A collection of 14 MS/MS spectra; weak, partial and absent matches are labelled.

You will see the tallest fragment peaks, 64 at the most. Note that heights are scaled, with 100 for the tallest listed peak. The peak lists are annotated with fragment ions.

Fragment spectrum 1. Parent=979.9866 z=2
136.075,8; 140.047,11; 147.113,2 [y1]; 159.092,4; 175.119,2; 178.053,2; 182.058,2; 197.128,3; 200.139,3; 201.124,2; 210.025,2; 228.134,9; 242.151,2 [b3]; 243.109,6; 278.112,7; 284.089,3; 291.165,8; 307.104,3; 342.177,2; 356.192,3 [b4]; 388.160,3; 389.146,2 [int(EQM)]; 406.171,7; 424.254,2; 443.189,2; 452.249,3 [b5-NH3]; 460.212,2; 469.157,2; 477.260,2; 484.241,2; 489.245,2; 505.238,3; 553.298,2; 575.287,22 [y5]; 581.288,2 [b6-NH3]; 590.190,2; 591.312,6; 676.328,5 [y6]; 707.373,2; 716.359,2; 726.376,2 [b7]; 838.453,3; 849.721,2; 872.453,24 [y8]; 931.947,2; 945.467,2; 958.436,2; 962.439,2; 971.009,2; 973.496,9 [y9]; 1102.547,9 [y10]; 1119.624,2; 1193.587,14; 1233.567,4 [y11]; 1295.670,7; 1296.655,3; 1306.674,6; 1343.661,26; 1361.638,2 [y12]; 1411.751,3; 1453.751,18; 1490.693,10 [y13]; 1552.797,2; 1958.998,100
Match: GALNLEQMETPVTPEAMK
ID confidence: 0.90
Monoisotopic mass: 1957.9489 Da
Residues whose order the peaks leave open: G1-L3, P11-V12, P14-M17

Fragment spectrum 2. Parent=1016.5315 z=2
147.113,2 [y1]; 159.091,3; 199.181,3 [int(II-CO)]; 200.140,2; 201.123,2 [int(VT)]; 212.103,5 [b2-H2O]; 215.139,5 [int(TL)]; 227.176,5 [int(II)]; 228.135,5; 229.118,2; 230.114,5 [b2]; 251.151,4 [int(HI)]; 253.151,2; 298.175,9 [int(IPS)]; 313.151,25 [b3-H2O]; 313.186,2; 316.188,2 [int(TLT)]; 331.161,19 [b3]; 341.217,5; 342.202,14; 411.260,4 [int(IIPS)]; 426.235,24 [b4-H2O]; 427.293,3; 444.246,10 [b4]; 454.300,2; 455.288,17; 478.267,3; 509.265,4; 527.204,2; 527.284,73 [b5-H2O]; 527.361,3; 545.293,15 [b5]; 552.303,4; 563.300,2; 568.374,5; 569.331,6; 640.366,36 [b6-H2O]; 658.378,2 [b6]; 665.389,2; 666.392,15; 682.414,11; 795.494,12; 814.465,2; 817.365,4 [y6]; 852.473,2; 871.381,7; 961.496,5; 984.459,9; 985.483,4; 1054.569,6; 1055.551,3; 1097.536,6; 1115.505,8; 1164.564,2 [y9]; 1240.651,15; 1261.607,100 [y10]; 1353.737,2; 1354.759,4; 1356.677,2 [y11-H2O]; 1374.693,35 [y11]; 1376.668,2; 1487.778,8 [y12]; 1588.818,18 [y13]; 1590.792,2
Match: (+43.01)-SVTLTIIPSFIC(+57.02)EHIMK
ID confidence: 0.90
Monoisotopic mass: 2031.0533 Da
Residues whose order the peaks leave open: S1-V2, S9-I11, C12-M16

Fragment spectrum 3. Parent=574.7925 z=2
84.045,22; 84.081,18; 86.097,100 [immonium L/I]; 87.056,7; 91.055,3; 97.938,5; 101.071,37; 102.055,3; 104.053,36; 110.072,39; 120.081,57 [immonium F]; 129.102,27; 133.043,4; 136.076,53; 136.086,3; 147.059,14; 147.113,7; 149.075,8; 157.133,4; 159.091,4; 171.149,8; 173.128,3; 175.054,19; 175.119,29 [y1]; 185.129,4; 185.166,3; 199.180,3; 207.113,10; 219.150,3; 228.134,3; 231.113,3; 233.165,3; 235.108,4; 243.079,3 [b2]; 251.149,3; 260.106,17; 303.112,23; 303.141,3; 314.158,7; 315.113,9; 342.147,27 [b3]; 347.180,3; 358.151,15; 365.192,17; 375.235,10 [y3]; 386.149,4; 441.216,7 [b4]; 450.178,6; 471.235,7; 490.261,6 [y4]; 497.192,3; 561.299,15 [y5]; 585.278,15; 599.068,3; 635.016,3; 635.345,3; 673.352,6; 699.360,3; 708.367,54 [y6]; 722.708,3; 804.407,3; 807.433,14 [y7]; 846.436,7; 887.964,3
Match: C(+39.99)VVVFADSIR
ID confidence: 0.75

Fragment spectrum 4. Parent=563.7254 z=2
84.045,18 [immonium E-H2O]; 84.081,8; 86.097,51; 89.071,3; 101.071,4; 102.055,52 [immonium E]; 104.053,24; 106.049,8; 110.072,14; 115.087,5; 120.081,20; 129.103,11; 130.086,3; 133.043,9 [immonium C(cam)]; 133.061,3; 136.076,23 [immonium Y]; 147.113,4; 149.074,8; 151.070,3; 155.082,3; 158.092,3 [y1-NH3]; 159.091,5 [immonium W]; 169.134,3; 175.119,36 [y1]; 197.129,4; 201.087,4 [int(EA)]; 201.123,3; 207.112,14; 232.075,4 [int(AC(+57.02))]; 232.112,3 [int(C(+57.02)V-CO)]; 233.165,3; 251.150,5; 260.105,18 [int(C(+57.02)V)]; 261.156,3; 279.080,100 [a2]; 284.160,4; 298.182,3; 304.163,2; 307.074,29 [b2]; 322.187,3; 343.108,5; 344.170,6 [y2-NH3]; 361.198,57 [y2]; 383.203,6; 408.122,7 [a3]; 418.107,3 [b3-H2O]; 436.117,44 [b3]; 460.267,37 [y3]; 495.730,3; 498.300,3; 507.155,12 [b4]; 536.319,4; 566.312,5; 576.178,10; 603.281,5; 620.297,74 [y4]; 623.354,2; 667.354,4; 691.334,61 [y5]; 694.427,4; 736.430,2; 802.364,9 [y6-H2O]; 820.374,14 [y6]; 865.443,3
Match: C(+39.99)YEAC(+57.02)VWR
ID confidence: 0.75

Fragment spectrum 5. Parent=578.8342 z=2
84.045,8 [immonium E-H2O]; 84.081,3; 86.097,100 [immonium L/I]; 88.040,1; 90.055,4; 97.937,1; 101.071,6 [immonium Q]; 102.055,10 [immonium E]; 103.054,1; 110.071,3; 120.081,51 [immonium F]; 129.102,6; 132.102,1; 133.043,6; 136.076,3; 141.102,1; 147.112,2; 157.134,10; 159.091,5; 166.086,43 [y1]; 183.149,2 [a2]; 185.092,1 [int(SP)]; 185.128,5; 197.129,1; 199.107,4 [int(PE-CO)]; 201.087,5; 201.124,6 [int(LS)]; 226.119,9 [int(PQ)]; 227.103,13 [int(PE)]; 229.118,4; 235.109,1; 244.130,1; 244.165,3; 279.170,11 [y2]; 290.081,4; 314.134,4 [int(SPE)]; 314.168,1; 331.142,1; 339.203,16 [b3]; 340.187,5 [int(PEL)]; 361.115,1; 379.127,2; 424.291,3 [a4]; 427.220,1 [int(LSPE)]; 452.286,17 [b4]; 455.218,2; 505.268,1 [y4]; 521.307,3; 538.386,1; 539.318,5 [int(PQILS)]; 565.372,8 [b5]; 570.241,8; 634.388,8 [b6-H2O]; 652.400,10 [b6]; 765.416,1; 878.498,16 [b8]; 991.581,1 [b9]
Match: IPQILSPELF
ID confidence: 0.99
Monoisotopic mass: 1155.6540 Da
Residues whose order the peaks leave open: I1-Q3, P7-E8

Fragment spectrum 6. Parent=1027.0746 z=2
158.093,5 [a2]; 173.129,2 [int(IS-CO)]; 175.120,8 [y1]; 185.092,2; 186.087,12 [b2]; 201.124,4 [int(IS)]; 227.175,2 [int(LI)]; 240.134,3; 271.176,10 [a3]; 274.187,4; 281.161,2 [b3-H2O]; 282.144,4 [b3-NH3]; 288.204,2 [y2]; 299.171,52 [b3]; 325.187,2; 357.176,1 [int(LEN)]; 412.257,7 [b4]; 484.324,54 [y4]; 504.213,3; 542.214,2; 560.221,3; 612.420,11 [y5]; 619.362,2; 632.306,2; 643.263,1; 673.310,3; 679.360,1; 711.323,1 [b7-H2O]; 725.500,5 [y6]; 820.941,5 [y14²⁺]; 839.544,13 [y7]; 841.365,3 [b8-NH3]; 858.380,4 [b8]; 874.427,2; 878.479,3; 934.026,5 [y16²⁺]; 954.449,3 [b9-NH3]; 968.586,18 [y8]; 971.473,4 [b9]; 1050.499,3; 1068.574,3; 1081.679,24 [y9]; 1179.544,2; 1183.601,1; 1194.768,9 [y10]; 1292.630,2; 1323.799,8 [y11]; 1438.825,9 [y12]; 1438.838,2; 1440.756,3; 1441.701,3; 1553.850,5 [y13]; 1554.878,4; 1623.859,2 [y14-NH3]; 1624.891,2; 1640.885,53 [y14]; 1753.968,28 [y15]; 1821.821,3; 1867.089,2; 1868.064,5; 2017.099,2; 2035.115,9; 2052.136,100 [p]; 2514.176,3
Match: NALISDDEILENLKPVLR via the M+1 peak
ID confidence: 0.99
Monoisotopic mass: 2051.1263 Da
Residues whose order the peaks leave open: N1-A2, P15-V16

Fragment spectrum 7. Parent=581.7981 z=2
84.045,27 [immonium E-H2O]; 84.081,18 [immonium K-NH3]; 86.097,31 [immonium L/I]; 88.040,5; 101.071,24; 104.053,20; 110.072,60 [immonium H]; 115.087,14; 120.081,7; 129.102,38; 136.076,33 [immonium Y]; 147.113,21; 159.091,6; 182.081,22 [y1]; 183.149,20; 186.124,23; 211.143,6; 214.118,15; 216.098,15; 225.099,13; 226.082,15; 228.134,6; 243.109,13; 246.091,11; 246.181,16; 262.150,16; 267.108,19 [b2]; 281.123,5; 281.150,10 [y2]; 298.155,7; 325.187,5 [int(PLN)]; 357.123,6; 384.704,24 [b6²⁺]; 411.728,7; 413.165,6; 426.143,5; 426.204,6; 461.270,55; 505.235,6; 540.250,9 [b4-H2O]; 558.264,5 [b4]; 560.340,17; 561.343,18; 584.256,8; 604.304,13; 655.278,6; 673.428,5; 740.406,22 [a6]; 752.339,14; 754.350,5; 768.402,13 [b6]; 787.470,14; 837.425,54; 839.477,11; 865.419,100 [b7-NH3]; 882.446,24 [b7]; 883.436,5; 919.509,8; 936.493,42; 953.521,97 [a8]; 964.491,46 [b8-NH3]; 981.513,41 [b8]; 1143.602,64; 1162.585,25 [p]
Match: HEKYPLNVY
ID confidence: 0.90
Monoisotopic mass: 1161.5819 Da
Residues whose order the peaks leave open: H1-E2, K3-Y4, P5-L6

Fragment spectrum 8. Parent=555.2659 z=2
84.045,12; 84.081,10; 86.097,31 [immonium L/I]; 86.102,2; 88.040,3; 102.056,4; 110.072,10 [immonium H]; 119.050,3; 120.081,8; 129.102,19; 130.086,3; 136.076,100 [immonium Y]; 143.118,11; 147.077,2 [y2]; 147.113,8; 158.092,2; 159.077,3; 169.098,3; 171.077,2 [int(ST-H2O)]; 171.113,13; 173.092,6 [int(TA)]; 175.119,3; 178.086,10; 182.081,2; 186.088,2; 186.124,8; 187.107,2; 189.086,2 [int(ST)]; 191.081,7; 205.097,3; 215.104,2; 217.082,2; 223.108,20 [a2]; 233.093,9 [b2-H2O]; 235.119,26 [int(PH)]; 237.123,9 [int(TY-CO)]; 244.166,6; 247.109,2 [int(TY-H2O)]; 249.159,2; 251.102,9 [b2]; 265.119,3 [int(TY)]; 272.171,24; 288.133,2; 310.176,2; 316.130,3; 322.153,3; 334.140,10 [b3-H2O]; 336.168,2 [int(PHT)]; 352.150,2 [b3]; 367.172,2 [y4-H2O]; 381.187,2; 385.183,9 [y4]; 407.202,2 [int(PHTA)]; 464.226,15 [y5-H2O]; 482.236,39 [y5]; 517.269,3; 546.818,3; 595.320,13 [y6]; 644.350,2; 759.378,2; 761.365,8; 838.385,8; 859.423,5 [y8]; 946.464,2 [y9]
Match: YSTYLPHTAG
ID confidence: 0.99
Monoisotopic mass: 1108.5189 Da
Residues whose order the peaks leave open: H7-T8, A9-G10

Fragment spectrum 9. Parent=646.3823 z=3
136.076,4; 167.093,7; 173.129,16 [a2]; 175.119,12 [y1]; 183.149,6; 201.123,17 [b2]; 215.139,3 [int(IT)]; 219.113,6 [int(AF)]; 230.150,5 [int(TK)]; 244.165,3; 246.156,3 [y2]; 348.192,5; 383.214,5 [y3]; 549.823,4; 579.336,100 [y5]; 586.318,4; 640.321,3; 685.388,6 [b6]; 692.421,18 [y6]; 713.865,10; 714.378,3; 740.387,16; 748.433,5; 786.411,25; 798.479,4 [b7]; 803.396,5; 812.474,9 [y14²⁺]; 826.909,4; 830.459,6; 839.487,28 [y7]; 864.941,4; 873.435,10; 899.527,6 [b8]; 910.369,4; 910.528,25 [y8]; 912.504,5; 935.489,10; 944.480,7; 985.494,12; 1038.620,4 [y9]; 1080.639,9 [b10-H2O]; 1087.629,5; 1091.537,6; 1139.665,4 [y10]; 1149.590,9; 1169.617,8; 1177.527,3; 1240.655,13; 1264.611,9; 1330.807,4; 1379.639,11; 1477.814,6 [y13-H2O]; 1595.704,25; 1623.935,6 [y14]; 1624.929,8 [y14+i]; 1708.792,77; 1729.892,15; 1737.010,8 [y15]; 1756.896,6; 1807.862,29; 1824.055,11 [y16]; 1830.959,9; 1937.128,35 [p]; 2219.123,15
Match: ISIKQN(+0.98)ITKAFLPVHAR
ID confidence: 0.75
Other possibilities: ISIKQ(+0.98)NITKAFLPVHAR 0.20

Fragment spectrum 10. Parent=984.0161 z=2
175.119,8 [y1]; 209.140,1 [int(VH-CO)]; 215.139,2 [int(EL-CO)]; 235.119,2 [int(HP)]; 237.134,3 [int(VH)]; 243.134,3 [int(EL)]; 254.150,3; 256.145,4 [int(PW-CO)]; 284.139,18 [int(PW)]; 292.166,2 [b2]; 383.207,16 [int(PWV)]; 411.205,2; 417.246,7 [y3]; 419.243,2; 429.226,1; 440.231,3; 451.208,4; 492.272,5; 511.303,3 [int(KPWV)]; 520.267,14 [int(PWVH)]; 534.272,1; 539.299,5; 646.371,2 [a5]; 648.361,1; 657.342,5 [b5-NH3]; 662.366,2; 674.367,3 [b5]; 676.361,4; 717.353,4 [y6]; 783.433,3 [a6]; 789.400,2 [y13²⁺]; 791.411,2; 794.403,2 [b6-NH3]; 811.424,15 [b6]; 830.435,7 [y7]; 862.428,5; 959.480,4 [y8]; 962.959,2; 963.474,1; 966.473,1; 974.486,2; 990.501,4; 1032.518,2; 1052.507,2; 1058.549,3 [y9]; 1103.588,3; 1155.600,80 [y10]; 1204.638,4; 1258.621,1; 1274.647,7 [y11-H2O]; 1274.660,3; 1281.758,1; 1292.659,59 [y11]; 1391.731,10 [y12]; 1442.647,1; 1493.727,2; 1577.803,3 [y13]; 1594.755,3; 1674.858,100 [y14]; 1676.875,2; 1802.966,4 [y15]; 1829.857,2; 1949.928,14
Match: YKPWVHPVELGQDIER via the M+1 peak
ID confidence: 0.99
Monoisotopic mass: 1965.0108 Da
Residues whose order the peaks leave open: G11-D13, I14-E15

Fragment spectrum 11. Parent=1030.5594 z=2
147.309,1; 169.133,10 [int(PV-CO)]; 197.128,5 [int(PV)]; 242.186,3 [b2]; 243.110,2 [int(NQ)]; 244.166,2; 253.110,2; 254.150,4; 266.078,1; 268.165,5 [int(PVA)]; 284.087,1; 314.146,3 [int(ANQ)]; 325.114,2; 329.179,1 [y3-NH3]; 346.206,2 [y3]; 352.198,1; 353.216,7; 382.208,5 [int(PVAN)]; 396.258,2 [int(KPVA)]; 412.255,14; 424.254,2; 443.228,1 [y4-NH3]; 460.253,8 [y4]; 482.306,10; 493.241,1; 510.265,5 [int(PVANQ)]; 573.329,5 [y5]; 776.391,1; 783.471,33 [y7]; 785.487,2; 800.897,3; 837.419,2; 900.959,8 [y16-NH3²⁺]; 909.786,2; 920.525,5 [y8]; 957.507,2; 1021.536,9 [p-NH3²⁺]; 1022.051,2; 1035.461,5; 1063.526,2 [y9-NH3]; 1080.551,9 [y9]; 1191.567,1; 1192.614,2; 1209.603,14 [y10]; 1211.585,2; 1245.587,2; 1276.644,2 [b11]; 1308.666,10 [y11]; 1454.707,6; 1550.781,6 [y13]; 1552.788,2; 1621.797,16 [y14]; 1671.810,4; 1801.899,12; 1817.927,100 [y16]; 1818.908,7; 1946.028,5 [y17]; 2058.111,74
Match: IKPVANQVEC(+57.02)HPLLNQAK via the M+1 peak
ID confidence: 0.99
Monoisotopic mass: 2058.1044 Da
Residues whose order the peaks leave open: P3-V4, N6-Q7, P12-L13, Q16-K18

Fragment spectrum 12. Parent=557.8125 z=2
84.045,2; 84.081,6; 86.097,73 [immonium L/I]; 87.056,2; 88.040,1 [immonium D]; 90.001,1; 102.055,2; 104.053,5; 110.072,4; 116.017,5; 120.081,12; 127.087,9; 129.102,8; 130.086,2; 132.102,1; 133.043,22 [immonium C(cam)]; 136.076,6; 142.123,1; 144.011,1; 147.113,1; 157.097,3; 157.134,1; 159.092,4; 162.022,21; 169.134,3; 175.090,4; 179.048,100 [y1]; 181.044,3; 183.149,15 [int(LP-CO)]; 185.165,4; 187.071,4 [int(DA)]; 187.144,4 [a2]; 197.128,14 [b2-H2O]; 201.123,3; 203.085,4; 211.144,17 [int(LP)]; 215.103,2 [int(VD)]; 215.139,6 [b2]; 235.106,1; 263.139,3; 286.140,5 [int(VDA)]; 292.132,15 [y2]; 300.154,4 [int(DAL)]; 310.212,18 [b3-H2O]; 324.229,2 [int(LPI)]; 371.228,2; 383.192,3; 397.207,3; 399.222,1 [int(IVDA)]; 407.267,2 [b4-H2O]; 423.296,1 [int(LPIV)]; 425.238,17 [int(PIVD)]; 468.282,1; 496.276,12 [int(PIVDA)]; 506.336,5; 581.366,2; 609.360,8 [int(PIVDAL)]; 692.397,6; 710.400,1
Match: ITLPIVDALC(+57.02)
ID confidence: 0.40

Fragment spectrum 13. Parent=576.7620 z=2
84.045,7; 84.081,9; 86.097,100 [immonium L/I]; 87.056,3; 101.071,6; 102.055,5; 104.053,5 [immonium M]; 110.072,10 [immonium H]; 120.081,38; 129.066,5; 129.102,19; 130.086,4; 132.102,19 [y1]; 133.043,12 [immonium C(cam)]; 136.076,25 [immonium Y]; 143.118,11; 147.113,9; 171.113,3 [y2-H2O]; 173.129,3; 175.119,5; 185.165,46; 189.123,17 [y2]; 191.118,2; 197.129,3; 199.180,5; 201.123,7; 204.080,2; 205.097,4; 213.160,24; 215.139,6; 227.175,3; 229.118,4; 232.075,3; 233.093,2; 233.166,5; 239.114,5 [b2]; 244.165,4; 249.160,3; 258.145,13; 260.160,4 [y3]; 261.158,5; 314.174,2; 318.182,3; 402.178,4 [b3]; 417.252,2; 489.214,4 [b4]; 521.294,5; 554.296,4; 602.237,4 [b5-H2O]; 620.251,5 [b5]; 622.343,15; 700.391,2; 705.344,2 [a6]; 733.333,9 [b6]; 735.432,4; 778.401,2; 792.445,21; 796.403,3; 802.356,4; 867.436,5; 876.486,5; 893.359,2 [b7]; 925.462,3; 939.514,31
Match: THYSMLC(+57.02)AGL
ID confidence: 0.99
Monoisotopic mass: 1151.5104 Da
Residues whose order the peaks leave open: T1-H2

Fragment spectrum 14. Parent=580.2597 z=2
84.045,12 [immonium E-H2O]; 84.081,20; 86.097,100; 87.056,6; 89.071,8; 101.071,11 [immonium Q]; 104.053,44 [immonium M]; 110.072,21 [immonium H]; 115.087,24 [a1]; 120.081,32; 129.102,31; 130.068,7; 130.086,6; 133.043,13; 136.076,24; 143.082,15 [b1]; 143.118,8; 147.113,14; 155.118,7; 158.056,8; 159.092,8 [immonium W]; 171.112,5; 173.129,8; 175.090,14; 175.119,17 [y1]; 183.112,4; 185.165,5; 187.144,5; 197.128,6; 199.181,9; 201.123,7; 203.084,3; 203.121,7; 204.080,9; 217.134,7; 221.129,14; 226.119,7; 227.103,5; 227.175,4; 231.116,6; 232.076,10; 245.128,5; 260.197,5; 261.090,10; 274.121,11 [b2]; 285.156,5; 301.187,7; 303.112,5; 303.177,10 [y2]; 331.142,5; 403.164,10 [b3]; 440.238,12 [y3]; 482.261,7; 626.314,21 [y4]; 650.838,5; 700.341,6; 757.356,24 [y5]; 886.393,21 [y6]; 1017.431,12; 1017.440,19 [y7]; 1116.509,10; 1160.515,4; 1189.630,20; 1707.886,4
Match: (+43.01)-VMEMWHQR
ID confidence: 0.85
Monoisotopic mass: 1158.5063 Da
Residues whose order the peaks leave open: none

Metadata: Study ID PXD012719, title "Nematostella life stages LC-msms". Taxon: Nematostella vectensis. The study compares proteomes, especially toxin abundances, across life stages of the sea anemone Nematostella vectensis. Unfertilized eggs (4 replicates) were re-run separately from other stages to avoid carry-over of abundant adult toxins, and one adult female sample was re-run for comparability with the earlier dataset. Peptides were generated by digestion with trypsin. Acquisition instrument: Q Exactive. Fragments with a clear isotope pattern were recalculated as singly charged ions.